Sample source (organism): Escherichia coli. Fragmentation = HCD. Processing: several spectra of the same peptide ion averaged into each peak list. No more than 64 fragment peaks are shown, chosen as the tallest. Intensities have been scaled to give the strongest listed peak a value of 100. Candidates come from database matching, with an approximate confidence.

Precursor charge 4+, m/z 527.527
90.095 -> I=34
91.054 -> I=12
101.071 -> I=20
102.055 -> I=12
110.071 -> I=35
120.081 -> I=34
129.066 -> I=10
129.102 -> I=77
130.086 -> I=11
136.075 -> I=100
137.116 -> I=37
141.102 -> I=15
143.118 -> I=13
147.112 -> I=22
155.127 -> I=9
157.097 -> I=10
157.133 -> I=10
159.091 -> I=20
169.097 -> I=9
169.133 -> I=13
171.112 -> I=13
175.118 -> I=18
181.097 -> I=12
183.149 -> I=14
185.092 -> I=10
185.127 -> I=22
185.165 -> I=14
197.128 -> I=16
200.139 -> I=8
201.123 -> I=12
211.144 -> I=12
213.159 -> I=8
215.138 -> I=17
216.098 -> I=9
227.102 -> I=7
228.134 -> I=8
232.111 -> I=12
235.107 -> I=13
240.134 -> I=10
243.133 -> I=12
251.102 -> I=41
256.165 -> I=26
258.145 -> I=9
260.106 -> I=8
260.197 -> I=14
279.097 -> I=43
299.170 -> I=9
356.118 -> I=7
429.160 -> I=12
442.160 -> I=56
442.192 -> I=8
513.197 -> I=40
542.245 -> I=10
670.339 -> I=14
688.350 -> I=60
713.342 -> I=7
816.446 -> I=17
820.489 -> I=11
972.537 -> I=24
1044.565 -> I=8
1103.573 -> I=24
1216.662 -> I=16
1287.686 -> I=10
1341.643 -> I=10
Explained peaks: 147.112 y1 +K | 260.197 y2 +L | 688.350 y6 | 816.446 y7 +K | 972.537 y9 +GV | 1103.573 y10 +M | 1216.662 y11 +I | 1287.686 y12 +A | 243.133 b2 +EL | 129.102 y1-H2O | 130.086 y1-NH3 | 670.339 y6-H2O | 102.055 a1 | 215.138 a2 | 429.160 PTDD internal | 442.160 DYY internal | 513.197 DYYA internal | 542.245 PTDDL internal | 136.075 imm(Y)
Assignment: ELK[Label:13C(6)15N(2)]DYYAIMGVKPTDDLK (prob. 0.99)
Molecular formula: C89[13C]6H151N19[15N]2O30S | Explained intensity: 45% | Source protein: Curved DNA-binding protein (cbpA, P36659) | Residues: 2-19 | Taxon: Escherichia coli